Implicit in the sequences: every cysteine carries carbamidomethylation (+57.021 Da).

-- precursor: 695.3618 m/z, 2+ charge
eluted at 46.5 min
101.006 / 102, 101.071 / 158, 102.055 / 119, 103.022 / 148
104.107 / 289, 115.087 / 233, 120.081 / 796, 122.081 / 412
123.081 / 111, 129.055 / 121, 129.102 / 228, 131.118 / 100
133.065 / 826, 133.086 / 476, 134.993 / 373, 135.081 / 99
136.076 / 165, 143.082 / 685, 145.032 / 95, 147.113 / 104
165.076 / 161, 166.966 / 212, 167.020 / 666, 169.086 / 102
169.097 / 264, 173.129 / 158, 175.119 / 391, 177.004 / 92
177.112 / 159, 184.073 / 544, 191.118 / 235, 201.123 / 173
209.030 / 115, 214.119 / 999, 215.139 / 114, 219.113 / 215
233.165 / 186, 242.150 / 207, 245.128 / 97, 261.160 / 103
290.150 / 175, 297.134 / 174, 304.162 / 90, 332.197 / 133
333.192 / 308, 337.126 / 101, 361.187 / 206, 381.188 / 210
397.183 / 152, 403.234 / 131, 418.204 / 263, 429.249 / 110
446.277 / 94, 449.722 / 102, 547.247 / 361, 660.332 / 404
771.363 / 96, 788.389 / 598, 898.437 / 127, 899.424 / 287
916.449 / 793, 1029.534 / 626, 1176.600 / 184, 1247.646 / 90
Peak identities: y(1) +R at 175.119; y(2) +E at 304.162; y(3) +N at 418.204; y(4) +E at 547.247; y(5) +L at 660.332; y(6) +Q at 788.389; y(7) +Q at 916.449; y(8) +L at 1029.534; y(9) +F at 1176.600; y(10) +A at 1247.646; b(2) +AA at 143.082; b(3) +A at 214.119; b(4) +F at 361.187; y(6)-NH3 at 771.363; y(7)-H2O at 898.437; y(7)-NH3 at 899.424; y(7)-H2O^2 at 449.722; a(2) at 115.087; a(4) at 333.192; int(AF-CO) at 191.118; int(AF) at 219.113; int(FL-CO) at 233.165; int(LQ) at 242.150; int(FL) at 261.160; int(AAF) at 290.150; int(AFL) at 332.197; int(AAFL) at 403.234; imm. Q at 101.071; imm. E at 102.055; imm. F at 120.081
Sequences that fit:
  AAAFLQQLENER - 99%
Modified residues: none | Formula: C60H96N18O20 | Calculated mass: 1388.7048 Da | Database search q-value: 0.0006 | Observed mass: 1388.709 Da | Order not shown by the fragments: none

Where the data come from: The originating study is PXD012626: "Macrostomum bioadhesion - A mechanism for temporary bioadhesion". Organism of origin: Macrostomum lignano. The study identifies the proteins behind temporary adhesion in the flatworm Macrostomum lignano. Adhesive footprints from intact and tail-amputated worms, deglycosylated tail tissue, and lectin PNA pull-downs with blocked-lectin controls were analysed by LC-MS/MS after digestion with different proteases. Digestion enzyme: trypsin. Instrument used: Q Exactive. Fragmentation used: HCD.